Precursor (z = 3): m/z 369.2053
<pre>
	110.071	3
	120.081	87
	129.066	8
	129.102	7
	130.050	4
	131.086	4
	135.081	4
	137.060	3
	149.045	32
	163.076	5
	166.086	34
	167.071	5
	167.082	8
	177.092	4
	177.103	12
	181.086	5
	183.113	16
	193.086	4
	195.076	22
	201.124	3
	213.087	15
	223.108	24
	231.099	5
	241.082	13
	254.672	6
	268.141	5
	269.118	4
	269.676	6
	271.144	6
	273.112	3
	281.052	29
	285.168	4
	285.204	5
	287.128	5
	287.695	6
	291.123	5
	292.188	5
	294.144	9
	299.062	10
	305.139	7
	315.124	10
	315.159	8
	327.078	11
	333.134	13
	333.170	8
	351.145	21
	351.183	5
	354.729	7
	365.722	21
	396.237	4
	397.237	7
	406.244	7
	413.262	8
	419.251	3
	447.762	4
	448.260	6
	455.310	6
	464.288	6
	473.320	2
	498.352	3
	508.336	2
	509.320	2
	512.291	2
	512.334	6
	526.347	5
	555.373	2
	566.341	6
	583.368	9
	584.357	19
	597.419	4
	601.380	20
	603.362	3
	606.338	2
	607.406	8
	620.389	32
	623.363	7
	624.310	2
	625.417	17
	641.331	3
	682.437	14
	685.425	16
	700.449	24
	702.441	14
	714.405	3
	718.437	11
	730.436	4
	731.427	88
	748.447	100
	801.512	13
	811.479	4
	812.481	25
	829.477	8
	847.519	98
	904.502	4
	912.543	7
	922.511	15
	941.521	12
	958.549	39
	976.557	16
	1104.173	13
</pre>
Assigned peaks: 166.086 y1 +F, 223.108 y2 +G, 464.288 y4 +KL, 620.389 y5 +R, 748.447 y6 +Q, 847.519 y7 +V, 976.557 y8 +E, 603.362 y5-NH3, 731.427 y6-NH3, 958.549 y8-H2O, 241.082 b2-H2O, 624.310 b5-H2O, 922.511 b8-H2O, 231.099 a2, 285.168 int. QR, 285.204 int. RK, 413.262 int. QRK, 455.310 int. RKLG, 512.334 int. VQRK, 526.347 int. QRKL, 120.081 F immonium
Match: EEVQRKLGF
Confidence: secure
Also possible: none close
Formula: C49H80N14O15 | Error: +1.2 ppm | Intensity explained: 47% | From protein: Interferon-induced protein 44 (IFI44, Q8TCB0) | Precursor neutral mass: 1104.594 Da | Order not shown by the fragments: K6-L7

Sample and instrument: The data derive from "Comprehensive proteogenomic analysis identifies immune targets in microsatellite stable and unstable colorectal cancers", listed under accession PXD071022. Sample: Homo sapiens. Experimental condition: material: primary tumor tissue (rectum); clinical group: rectum adenocarcinoma; extract: HLA class I peptides (W6/32 immunoprecipitation). Enzyme field: none; sample not digested. Mass spectrometer used: Orbitrap Ascend.